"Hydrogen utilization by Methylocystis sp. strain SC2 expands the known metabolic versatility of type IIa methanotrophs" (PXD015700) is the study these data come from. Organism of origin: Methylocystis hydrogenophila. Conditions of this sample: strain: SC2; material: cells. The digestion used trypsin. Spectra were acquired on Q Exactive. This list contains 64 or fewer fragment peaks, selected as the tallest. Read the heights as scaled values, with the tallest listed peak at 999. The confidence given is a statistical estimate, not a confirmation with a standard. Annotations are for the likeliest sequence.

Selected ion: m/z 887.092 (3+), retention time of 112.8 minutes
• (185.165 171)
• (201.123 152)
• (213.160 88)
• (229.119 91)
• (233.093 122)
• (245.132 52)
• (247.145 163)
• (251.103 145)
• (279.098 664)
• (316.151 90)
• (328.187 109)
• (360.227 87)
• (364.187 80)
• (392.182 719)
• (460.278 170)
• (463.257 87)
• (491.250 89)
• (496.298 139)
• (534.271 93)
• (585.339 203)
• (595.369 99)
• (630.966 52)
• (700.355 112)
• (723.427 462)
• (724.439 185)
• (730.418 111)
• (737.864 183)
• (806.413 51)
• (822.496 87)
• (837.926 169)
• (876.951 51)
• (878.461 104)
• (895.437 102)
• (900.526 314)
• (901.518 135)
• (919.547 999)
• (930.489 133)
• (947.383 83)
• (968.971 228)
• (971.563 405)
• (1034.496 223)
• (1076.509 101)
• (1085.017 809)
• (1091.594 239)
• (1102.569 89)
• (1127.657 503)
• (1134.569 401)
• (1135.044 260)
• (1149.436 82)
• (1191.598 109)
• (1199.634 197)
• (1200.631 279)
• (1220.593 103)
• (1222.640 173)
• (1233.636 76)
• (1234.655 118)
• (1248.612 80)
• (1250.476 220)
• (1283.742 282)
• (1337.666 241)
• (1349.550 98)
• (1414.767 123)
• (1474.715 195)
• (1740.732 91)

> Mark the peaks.
int. LV-CO (185.165) | int. VT (201.123) | int. LV (213.160) | int. DL (229.119) | a2 (251.103) | b2 (279.098) | int. DSL (316.151) | int. DLV (328.187) | a3 (364.187) | b3 (392.182) | y9(2+) (460.278) | a4 (463.257) | b4 (491.250) | y4 (496.298) | y5 (595.369) | y7 (723.427) | y14(2+) (737.864) | y8 (822.496) | y16(2+) (837.926) | y17(2+) (895.437) | y9 (919.547) | y18(2+) (968.971) | y19(2+) (1034.496) | y20-NH3(2+) (1076.509) | y20(2+) (1085.017) | y11 (1091.594) | y12 (1222.640) | y23(2+) (1248.612) | y13 (1337.666) | y14 (1474.715) | b15 (1740.732)

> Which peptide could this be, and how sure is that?
YDLVTMFDSLHDMGDPVGAVAHIR
Est. probability: 99%
Other possibilities: none found
Apparently also in the isolation window: VFIMGVGVAGLQAIATAR/2 at m/z 887.50, with b2 (247.145) | b3 (360.227) | y7 (730.418) | y9 (900.526) | y10 (971.563) | y12 (1127.657) | y14 (1283.742)